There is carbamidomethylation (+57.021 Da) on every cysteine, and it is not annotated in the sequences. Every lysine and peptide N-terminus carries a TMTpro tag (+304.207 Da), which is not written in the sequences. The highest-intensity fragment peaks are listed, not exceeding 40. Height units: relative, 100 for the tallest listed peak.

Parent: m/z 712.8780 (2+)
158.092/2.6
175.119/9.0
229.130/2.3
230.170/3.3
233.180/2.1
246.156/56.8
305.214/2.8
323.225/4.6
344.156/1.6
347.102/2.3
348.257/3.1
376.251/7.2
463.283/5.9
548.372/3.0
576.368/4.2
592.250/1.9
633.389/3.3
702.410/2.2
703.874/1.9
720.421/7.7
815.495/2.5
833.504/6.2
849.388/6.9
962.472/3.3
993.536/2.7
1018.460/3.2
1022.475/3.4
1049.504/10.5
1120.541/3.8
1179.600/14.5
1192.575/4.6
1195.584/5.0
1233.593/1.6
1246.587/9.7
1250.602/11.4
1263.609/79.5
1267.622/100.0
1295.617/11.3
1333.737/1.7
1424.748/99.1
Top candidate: ASIGSLCADAR
Match confidence: 0.99
Modifications: only the fixed ones | Formula: C52[13C]7H102N16[15N]2O20S | Calculated monoisotopic mass: 1423.7414 Da | Precursor error: +0.0 ppm | Matched intensity: 52% | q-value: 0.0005 | Peptide ends: one end was not made by the enzyme | Stretches of unproven order: A8-D9
Assignments: 158.092: y1-17; 175.119: y1; 229.130: y2-17; 246.156: y2; 305.214: cleaved tag; 344.156: y3-17; 347.102: internal-CAD; 348.257: a1; 376.251: b1; 463.283: b2; 548.372: a3; 576.368: b3; 592.250: y5; 633.389: b4; 702.410: b5-18; 703.874: precursor-18^2; 720.421: b5; 815.495: b6-18; 833.504: b6; 849.388: y8; 962.472: y9; 993.536: b7; 1049.504: y10; 1179.600: b9; 1424.748: precursor

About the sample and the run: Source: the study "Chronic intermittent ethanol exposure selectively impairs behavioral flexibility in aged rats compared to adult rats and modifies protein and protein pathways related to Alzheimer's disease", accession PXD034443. Material from Rattus norvegicus was analysed. Digestion protease: trypsin. Instrument used: Q Exactive HF.